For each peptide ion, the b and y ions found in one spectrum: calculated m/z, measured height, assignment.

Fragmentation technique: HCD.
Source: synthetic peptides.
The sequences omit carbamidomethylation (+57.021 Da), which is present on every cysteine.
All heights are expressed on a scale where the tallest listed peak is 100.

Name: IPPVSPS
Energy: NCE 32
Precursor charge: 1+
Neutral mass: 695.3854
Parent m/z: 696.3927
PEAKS
203.103	8 y2
211.144	35 b2
290.135	10 y3
308.197	9 b3
407.265	12 b4
486.256	10 y5
494.297	22 b5
583.309	100 y6
//

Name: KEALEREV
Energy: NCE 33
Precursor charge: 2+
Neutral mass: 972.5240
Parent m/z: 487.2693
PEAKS
118.086	3 y1
258.145	6 b2
329.182	4 b3
364.208	2 b6^2+
403.230	9 y3
428.730	5 b7^2+
442.266	2 b4
532.273	15 y4
571.309	1 b5
645.357	19 y5
716.394	100 y6
845.436	91 y7
//

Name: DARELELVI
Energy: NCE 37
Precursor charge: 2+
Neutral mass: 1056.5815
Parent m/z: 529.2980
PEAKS
132.102	22 y1
231.170	8 y2
343.172	2 b3
472.215	3 b4
585.299	7 b5
714.342	100 b6
827.426	59 b7
926.494	9 b8
//

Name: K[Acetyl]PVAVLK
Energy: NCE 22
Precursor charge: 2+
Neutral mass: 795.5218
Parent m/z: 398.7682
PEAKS
147.113	25 y1
260.197	11 y2
268.166	11 b2
313.715	11 y6^2+
359.265	4 y3
367.234	20 b3
430.302	11 y4
438.271	7 b4
529.371	25 y5
537.340	23 b5
626.424	100 y6
650.424	21 b6
//

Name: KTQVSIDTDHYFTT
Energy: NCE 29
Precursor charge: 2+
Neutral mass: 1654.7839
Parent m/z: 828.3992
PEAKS
120.066	2 y1
221.113	11 y2
230.150	9 b2
358.208	7 b3
368.182	3 y3
457.277	14 b4
531.245	3 y4
544.309	4 b5
563.280	100 b10^2+
644.812	66 b11^2+
657.393	7 b6
668.304	8 y5
718.346	37 b12^2+
768.870	18 b13^2+
772.420	9 b7
783.331	2 y6
873.468	2 b8
884.378	6 y7
988.495	29 b9
999.405	6 y8
1112.490	3 y9
1125.553	16 b10
1199.521	16 y10
1288.617	7 b11
1298.590	7 y11
1426.649	3 y12
1435.685	2 b12
1527.696	7 y13
//

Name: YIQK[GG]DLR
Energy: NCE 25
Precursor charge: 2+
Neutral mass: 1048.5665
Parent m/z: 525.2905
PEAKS
175.119	10 y1
277.155	23 b2
288.203	36 y2
387.217	18 y5^2+
403.230	8 y3
405.213	8 b3
443.759	16 y6^2+
645.368	25 y4
647.351	4 b4
762.378	17 b5
773.426	100 y5
886.510	8 y6
//

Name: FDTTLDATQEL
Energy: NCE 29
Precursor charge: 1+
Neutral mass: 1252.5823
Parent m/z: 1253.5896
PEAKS
132.102	16 y1
263.103	29 b2
364.150	50 b3
389.203	30 y3
465.198	39 b4
490.251	27 y4
578.282	51 b5
676.315	29 y6
693.309	90 b6
764.346	100 b7
865.394	80 b8
993.452	46 b9
1122.495	54 b10
//

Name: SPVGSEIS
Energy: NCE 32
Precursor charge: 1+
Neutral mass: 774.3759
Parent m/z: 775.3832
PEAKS
185.092	51 b2
284.160	32 b3
341.182	56 b4
428.214	31 b5
557.257	100 b6
670.341	43 b7
688.351	20 y7
//

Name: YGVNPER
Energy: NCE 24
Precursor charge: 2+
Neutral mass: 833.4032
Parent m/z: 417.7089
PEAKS
175.119	9 y1
221.092	56 b2
258.132	2 y4^2+
304.162	2 y2
307.666	6 y5^2+
320.160	17 b3
401.214	83 y3
434.203	10 b4
515.257	100 y4
614.326	43 y5
671.347	100 y6
//

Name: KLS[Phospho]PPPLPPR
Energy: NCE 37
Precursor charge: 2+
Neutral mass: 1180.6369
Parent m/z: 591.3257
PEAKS
175.119	19 y1
242.186	24 b2
272.172	17 y2
338.711	32 y6^2+
369.224	19 y3
387.237	20 y7^2+
579.361	28 y5
676.414	33 y6
773.467	100 y7
//

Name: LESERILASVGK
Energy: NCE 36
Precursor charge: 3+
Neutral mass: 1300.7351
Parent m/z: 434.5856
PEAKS
147.113	35 y1
152.105	3 y3^2+
204.134	100 y2
243.134	15 b2
303.203	17 y3
308.158	1 b5^2+
390.235	12 y4
422.274	3 y8^2+
461.272	12 y5
530.311	27 y10^2+
574.356	5 y6
594.833	14 y11^2+
615.310	12 b5
687.440	3 y7
728.394	10 b6
841.478	2 b7
999.547	1 b9
//

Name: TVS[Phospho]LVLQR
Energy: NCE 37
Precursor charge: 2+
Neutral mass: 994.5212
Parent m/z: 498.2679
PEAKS
175.119	62 y1
201.123	37 b2
303.178	28 y2
368.122	8 b3
416.262	92 y3
515.330	100 y4
628.414	67 y5
795.412	15 y6
//

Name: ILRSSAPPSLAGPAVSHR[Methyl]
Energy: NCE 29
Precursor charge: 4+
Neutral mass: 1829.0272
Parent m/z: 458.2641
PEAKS
189.135	8 y1
207.116	4 y3^2+
256.651	2 y4^2+
326.194	6 y2
340.696	18 y6^2+
363.219	11 b7^2+
369.206	20 y7^2+
383.277	2 b3
401.560	19 y12^3+
404.725	12 y8^2+
413.226	32 y3
455.261	1 b9^2+
461.267	5 y9^2+
504.783	10 y10^2+
512.294	14 y4
553.309	33 y11^2+
557.341	8 b5
583.331	11 y5
601.836	11 y12^2+
628.378	100 b6
680.384	21 y6
725.430	2 b7
737.405	27 y7
808.442	18 y8
909.515	2 b9
921.526	5 y9
1008.559	5 y10
//